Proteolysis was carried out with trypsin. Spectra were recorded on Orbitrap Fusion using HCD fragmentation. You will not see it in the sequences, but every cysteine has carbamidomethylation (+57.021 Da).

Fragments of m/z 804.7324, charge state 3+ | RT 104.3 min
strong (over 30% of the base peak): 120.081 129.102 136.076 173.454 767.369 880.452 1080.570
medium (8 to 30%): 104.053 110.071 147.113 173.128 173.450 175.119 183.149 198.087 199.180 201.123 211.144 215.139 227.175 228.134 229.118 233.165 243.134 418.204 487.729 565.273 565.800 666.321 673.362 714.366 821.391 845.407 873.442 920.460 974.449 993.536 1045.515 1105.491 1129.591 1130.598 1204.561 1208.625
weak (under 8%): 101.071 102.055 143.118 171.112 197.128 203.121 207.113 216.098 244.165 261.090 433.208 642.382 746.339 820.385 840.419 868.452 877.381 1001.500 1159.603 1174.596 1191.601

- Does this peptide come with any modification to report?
  None.

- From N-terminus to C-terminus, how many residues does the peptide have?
  20 amino acid residues.

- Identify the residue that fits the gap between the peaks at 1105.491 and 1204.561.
  The step is 99.070; valine (V) has residue mass 99.068 and matches it.

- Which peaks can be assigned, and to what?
  175.119 is y1, 418.204 is y3, 565.273 is y4, 666.321 is y5, 767.369 is y6, 880.452 is y7, 993.536 is y8, 1080.570 is y9, 1208.625 is y10, 229.118 is b2, 714.366 is b6, 845.407 is b7, 974.449 is b8, 487.729 is b8^2, 1105.491 is b9, 1204.561 is b10, 1191.601 is y10-17, 201.123 is a2, 197.128 is LT-18 internal, 198.087 is QS-18 internal, 199.180 is IL-28 internal, 215.139 is LT internal, 216.098 is QS internal, 227.175 is IL internal, 228.134 is VQ internal, 243.134 is EL internal, 261.090 is ME internal, 101.071 is imm(Q), 102.055 is imm(E), 104.053 is imm(M), 120.081 is imm(F)

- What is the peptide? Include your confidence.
  VEKDELMEMVQSILTTFNER (prob. 99%)